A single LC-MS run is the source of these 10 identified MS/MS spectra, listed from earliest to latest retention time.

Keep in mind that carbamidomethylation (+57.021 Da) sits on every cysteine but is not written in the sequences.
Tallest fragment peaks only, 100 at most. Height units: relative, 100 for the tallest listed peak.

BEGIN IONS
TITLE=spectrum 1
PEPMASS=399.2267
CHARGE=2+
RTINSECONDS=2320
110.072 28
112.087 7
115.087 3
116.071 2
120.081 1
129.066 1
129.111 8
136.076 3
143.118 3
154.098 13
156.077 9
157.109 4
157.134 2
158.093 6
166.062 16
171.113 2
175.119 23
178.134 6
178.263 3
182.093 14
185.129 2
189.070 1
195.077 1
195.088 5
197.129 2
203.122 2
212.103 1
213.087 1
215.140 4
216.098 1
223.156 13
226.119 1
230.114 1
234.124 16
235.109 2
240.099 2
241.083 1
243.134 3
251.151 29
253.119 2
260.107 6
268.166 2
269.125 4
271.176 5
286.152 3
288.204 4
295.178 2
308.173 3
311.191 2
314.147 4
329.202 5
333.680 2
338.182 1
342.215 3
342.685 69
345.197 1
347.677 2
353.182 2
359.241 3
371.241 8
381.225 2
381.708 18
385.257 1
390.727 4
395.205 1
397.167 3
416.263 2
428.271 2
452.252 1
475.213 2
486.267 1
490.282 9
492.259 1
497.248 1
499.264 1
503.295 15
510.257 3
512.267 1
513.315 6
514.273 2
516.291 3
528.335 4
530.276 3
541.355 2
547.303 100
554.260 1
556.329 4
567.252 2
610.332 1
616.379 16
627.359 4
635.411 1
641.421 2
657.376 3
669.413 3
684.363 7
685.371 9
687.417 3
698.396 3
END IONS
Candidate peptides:
1) LHGMAIR (0.99)
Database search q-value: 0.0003
Identified fragments: 110.072 -> imm H, 112.087 -> imm R-NH3, 157.109 -> y(1)-H2O, 157.134 -> int. AI-CO, 158.093 -> y(1)-NH3, 175.119 -> y(1), 185.129 -> int. AI, 189.070 -> int. GM, 195.088 -> int. HG, 223.156 -> a(2), 251.151 -> b(2), 260.107 -> int. GMA, 271.176 -> y(2)-NH3, 288.204 -> y(2), 308.173 -> b(3), 342.215 -> y(3)-NH3, 342.685 -> y(6)++, 359.241 -> y(3), 397.167 -> int. HGMA, 490.282 -> y(4), 530.276 -> y(5)-NH3, 547.303 -> y(5), 684.363 -> y(6)

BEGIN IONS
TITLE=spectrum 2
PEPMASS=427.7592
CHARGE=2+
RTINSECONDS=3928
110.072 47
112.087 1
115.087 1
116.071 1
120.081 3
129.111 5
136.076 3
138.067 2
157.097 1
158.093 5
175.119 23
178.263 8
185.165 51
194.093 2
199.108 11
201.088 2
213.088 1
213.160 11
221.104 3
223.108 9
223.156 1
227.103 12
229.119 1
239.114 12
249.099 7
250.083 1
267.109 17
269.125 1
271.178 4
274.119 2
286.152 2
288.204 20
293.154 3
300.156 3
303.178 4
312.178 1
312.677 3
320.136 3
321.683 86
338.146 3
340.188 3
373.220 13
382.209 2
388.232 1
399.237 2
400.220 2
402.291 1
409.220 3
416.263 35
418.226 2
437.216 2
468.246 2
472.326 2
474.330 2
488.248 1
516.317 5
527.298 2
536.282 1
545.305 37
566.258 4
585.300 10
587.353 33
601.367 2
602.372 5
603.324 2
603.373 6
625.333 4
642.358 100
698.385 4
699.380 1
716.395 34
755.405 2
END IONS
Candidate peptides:
1) LVPELQR (0.99)
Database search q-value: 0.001
Identified fragments: 112.087 -> imm R-NH3, 158.093 -> y(1)-NH3, 175.119 -> y(1), 185.165 -> a(2), 199.108 -> int. PE-CO, 213.160 -> b(2), 227.103 -> int. PE, 286.152 -> y(2)-NH3, 303.178 -> y(2), 312.677 -> y(5)-H2O++, 321.683 -> y(5)++, 340.188 -> int. PEL, 399.237 -> y(3)-NH3, 416.263 -> y(3), 468.246 -> int. PELQ, 527.298 -> y(4)-H2O, 545.305 -> y(4), 625.333 -> y(5)-NH3, 642.358 -> y(5)

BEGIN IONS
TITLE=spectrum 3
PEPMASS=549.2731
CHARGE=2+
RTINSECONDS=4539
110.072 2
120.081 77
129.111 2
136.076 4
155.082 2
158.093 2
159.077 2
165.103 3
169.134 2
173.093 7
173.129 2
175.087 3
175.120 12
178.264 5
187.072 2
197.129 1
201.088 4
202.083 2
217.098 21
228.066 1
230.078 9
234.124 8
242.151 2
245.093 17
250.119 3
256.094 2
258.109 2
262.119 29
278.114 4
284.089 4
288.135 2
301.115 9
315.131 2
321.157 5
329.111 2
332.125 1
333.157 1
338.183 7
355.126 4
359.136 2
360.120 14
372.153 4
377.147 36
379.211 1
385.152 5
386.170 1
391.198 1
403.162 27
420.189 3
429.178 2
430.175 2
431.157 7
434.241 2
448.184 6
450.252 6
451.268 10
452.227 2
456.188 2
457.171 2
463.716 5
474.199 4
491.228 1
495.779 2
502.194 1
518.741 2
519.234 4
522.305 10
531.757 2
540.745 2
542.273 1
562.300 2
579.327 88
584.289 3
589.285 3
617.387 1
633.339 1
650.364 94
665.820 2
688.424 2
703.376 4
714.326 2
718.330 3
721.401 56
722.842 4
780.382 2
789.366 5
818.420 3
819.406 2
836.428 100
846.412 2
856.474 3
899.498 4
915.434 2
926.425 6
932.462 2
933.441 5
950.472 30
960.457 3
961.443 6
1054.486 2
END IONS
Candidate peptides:
1) FNDAAGALYR (0.99)
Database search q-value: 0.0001
Identified fragments: 120.081 -> imm F, 136.076 -> imm Y, 158.093 -> y(1)-NH3, 159.077 -> int. DA-CO, 175.120 -> y(1), 187.072 -> int. DA, 202.083 -> int. ND-CO, 230.078 -> int. ND, 234.124 -> a(2), 242.151 -> int. GAL, 245.093 -> b(2)-NH3, 258.109 -> int. DAA, 262.119 -> b(2), 301.115 -> int. NDA, 315.131 -> int. DAAG, 321.157 -> y(2)-NH3, 338.183 -> y(2), 359.136 -> b(3)-H2O, 360.120 -> b(3)-NH3, 372.153 -> int. NDAA, 377.147 -> b(3), 420.189 -> a(4), 430.175 -> b(4)-H2O, 431.157 -> b(4)-NH3, 434.241 -> y(3)-NH3, 448.184 -> b(4), 451.268 -> y(3), 502.194 -> b(5)-NH3, 522.305 -> y(4), 562.300 -> y(5)-NH3, 579.327 -> y(5), 633.339 -> y(6)-NH3, 650.364 -> y(6), 721.401 -> y(7), 818.420 -> y(8)-H2O, 819.406 -> y(8)-NH3, 836.428 -> y(8), 932.462 -> y(9)-H2O, 933.441 -> y(9)-NH3, 950.472 -> y(9)

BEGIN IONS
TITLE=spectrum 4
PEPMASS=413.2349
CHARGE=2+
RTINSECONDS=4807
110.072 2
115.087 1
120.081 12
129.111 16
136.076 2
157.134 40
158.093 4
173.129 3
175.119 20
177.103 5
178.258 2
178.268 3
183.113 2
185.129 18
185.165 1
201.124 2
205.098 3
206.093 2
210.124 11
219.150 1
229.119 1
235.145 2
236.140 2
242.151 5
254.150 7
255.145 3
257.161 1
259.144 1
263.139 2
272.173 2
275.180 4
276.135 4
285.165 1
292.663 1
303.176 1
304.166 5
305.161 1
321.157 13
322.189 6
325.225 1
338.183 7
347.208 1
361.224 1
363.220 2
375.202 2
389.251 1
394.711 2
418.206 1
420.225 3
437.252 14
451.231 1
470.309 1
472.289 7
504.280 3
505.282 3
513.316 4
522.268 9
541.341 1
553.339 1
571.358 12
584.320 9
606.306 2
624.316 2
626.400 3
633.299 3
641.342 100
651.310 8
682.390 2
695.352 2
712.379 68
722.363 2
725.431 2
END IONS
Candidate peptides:
1) LAGFVYR (0.99)
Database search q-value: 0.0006
Identified fragments: 120.081 -> imm F, 136.076 -> imm Y, 157.134 -> a(2), 158.093 -> y(1)-NH3, 175.119 -> y(1), 177.103 -> int. GF-CO, 185.129 -> b(2), 205.098 -> int. GF, 235.145 -> int. VY-CO, 242.151 -> b(3), 263.139 -> int. VY, 276.135 -> int. AGF, 292.663 -> y(4)++, 304.166 -> int. GFV, 321.157 -> y(2)-NH3, 338.183 -> y(2), 375.202 -> int. AGFV, 420.225 -> y(3)-NH3, 437.252 -> y(3), 584.320 -> y(4), 624.316 -> y(5)-NH3, 641.342 -> y(5), 695.352 -> y(6)-NH3, 712.379 -> y(6)

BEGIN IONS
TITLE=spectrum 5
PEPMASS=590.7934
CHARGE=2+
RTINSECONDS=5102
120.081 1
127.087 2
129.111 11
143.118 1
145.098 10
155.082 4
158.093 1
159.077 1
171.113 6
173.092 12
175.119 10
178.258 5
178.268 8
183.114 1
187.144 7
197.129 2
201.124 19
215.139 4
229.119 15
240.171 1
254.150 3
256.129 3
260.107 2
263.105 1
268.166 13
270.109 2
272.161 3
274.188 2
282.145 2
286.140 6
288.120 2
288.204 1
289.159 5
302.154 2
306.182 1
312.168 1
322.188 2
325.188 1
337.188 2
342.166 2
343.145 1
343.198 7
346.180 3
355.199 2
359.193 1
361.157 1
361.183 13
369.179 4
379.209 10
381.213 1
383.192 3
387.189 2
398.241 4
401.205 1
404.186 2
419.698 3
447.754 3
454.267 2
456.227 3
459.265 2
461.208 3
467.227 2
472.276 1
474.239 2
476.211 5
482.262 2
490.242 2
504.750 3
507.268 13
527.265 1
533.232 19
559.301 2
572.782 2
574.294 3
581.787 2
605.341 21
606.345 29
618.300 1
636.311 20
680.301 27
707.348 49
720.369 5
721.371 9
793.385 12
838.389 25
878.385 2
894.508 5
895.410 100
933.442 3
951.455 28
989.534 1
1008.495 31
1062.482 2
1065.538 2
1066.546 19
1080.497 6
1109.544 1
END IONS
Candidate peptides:
1) ATLGMAEQGFR (0.99)
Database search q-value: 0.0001
Identified fragments: 120.081 -> imm F, 143.118 -> int. LG-CO, 145.098 -> a(2), 155.082 -> b(2)-H2O, 158.093 -> y(1)-NH3, 171.113 -> int. LG, 173.092 -> b(2), 175.119 -> y(1), 187.144 -> int. TL-CO, 197.129 -> int. TL-H2O, 215.139 -> int. TL, 254.150 -> int. TLG-H2O, 260.107 -> int. GMA, 268.166 -> b(3)-H2O, 272.161 -> int. TLG, 302.154 -> int. LGM, 322.188 -> y(2), 325.188 -> b(4)-H2O, 343.198 -> b(4), 379.209 -> y(3), 419.698 -> y(7)++, 456.227 -> b(5)-H2O, 474.239 -> b(5), 490.242 -> y(4)-NH3, 504.750 -> y(9)++, 507.268 -> y(4), 527.265 -> b(6)-H2O, 581.787 -> precursor-H2O++, 618.300 -> y(5)-H2O, 636.311 -> y(5), 707.348 -> y(6), 838.389 -> y(7), 878.385 -> y(8)-NH3, 895.410 -> y(8), 1008.495 -> y(9), 1109.544 -> y(10)

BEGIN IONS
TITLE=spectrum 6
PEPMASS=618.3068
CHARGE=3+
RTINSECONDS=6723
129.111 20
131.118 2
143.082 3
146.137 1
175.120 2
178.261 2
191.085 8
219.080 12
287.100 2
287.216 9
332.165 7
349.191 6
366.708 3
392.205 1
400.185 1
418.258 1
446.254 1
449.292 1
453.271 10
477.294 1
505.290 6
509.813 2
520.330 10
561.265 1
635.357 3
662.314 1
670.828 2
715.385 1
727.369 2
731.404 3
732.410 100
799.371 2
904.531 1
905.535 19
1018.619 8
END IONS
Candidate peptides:
1) DGNIILADEIHTPDSSR (0.90)
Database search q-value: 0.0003
Identified fragments: 175.120 -> y(1), 287.100 -> b(3), 400.185 -> b(4), 561.265 -> y(5), 662.314 -> y(6), 670.828 -> y(12)++, 727.369 -> y(13)++, 799.371 -> y(7)

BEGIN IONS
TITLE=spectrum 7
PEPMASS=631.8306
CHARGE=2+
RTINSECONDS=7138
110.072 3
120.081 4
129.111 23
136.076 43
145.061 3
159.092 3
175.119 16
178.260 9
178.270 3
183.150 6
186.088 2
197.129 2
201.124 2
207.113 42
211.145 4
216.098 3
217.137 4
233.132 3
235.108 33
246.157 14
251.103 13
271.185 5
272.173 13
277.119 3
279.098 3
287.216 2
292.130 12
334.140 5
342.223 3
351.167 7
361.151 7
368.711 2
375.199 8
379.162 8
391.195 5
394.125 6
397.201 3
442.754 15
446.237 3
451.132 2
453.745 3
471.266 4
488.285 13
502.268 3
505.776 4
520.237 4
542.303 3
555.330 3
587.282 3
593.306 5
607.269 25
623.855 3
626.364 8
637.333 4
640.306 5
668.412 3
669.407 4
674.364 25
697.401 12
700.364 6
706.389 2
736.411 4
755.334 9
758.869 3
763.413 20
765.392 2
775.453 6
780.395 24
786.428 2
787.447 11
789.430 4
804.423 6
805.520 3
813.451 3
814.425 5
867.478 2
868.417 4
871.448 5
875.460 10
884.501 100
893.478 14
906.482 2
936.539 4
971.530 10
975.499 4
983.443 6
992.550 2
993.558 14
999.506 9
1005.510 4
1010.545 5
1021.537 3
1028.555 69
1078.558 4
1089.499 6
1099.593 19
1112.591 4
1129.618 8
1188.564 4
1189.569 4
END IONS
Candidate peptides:
1) YAGSPLWIEAR (0.99)
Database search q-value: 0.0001
Identified fragments: 136.076 -> imm Y, 145.061 -> int. GS, 159.092 -> imm W, 175.119 -> y(1), 183.150 -> int. PL-CO, 207.113 -> a(2), 211.145 -> int. PL, 216.098 -> int. AGS, 235.108 -> b(2), 246.157 -> y(2), 292.130 -> b(3), 351.167 -> a(4), 361.151 -> b(4)-H2O, 375.199 -> y(3), 379.162 -> b(4), 442.754 -> y(7)++, 488.285 -> y(4), 505.776 -> y(9)-H2O++, 674.364 -> y(5), 787.447 -> y(6), 867.478 -> y(7)-NH3, 884.501 -> y(7), 971.530 -> y(8), 1010.545 -> y(9)-H2O, 1028.555 -> y(9), 1099.593 -> y(10)

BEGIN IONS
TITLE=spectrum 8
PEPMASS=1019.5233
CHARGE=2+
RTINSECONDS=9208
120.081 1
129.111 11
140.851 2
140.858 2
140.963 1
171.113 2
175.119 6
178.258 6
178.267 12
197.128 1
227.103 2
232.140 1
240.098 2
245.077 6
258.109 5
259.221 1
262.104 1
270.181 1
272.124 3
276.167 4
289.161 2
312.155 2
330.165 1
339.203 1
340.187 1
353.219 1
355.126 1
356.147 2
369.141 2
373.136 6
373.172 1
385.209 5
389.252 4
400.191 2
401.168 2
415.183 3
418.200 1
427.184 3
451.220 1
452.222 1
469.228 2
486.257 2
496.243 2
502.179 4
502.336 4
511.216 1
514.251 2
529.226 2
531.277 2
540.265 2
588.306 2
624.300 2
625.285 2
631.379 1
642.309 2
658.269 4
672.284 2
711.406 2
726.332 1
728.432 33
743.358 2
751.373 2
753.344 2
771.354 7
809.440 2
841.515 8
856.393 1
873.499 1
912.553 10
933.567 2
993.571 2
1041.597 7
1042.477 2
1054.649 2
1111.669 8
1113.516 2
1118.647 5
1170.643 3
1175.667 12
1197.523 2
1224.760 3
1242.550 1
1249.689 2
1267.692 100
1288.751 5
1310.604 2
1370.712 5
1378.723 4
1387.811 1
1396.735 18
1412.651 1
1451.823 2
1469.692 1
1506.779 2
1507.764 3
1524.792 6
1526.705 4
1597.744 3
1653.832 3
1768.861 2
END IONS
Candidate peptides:
1) IGVDEQEPEEALPELITR (0.99)
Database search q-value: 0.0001
Identified fragments: 171.113 -> b(2), 175.119 -> y(1), 227.103 -> int. EP, 240.098 -> int. EQ-H2O, 245.077 -> int. DE, 258.109 -> int. EQ, 270.181 -> b(3), 272.124 -> int. GVD, 276.167 -> y(2), 340.187 -> int. LPE, 355.126 -> int. DEQ-H2O, 356.147 -> int. EPE, 373.136 -> int. DEQ, 385.209 -> b(4), 389.252 -> y(3), 401.168 -> int. GVDE, 427.184 -> int. PEEA, 486.257 -> a(5), 496.243 -> b(5)-H2O, 502.179 -> int. DEQE, 502.336 -> y(4), 514.251 -> b(5), 540.265 -> int. PEEAL, 624.300 -> b(6)-H2O, 625.285 -> b(6)-NH3, 631.379 -> y(5), 642.309 -> b(6), 711.406 -> y(6)-NH3, 728.432 -> y(6), 743.358 -> a(7), 753.344 -> b(7)-H2O, 771.354 -> b(7), 841.515 -> y(7), 912.553 -> y(8), 1041.597 -> y(9), 1170.643 -> y(10), 1197.523 -> b(11), 1249.689 -> y(11)-H2O, 1267.692 -> y(11), 1310.604 -> b(12), 1378.723 -> y(12)-H2O, 1396.735 -> y(12), 1506.779 -> y(13)-H2O, 1507.764 -> y(13)-NH3, 1524.792 -> y(13), 1653.832 -> y(14), 1768.861 -> y(15)

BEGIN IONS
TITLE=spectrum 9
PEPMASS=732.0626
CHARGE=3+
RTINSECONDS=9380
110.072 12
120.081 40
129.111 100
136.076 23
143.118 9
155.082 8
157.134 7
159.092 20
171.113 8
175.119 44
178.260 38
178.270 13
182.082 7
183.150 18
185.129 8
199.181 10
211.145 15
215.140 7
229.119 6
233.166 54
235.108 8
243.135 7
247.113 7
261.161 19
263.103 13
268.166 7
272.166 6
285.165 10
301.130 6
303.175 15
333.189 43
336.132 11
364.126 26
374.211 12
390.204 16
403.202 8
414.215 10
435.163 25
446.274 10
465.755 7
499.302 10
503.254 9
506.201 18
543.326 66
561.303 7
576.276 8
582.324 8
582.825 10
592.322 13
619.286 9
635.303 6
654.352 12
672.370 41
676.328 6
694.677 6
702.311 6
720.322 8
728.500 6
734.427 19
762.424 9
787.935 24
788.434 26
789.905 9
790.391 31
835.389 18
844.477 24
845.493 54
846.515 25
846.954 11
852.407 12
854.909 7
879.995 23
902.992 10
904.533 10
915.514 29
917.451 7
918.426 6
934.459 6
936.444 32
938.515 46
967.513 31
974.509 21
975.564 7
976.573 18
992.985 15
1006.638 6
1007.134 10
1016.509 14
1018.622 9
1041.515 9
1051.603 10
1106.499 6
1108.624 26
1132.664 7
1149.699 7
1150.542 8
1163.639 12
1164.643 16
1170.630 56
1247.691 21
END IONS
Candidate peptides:
1) FIEIIEAAHPVPDAVGFAAAR (0.99)
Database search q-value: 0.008
Identified fragments: 110.072 -> imm H, 120.081 -> imm F, 175.119 -> y(1), 233.166 -> a(2), 261.161 -> b(2), 390.204 -> b(3), 561.303 -> b(10)++, 592.322 -> y(6), 654.352 -> y(13)++, 762.424 -> y(8), 789.905 -> y(16)++, 902.992 -> y(18)++, 967.513 -> y(19)++, 974.509 -> y(10), 1170.630 -> y(12)

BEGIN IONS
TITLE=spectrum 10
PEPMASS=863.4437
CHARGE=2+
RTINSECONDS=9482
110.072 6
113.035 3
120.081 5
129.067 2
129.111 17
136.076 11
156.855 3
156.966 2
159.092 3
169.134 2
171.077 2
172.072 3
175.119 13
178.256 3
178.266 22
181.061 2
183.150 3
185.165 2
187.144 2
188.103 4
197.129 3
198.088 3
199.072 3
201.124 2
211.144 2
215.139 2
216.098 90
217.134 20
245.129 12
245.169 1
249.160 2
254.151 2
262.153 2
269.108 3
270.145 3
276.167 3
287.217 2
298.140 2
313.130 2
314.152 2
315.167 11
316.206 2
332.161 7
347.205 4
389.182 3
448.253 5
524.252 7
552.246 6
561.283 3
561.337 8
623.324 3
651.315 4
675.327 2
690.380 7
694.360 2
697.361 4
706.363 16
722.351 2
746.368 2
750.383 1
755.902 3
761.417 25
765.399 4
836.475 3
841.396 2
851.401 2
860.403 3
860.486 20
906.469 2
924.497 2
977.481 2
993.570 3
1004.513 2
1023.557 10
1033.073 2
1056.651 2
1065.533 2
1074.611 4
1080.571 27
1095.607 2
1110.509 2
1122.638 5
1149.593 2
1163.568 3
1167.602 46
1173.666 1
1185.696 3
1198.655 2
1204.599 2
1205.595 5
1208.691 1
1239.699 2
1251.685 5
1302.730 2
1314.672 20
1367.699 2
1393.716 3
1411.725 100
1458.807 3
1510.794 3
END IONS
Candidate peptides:
1) TNVPFSGYVAELTATR (0.99)
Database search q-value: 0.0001
Identified fragments: 120.081 -> imm F, 136.076 -> imm Y, 169.134 -> int. VP-CO, 175.119 -> y(1), 187.144 -> int. LT-CO, 188.103 -> a(2), 197.129 -> int. VP, 198.088 -> b(2)-H2O, 199.072 -> b(2)-NH3, 215.139 -> int. LT, 216.098 -> b(2), 217.134 -> int. PF-CO, 245.129 -> int. PF, 276.167 -> y(2), 298.140 -> b(3)-NH3, 314.152 -> int. PFS-H2O, 315.167 -> b(3), 332.161 -> int. PFS, 347.205 -> y(3), 389.182 -> int. PFSG, 448.253 -> y(4), 552.246 -> int. PFSGY, 561.337 -> y(5), 651.315 -> int. PFSGYV, 690.380 -> y(6), 697.361 -> y(13)-H2O++, 706.363 -> y(13)++, 755.902 -> y(14)++, 761.417 -> y(7), 860.486 -> y(8), 1023.557 -> y(9), 1080.571 -> y(10), 1149.593 -> y(11)-H2O, 1167.602 -> y(11), 1314.672 -> y(12), 1393.716 -> y(13)-H2O, 1411.725 -> y(13), 1510.794 -> y(14)

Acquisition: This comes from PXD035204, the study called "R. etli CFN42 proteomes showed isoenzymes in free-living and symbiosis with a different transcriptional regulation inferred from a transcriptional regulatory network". Organism: Rhizobium etli CFN 42. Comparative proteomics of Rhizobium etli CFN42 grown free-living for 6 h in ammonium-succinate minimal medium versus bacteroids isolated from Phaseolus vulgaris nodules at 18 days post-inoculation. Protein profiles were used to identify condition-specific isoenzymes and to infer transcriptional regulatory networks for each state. The sample: strain: CFN42; material: free-living cells; setting: free-living culture; time: 6 h growth; medium: minimal medium with ammonium chloride and succinate. Enzyme: trypsin. Recorded with HCD fragmentation (instrument: LTQ).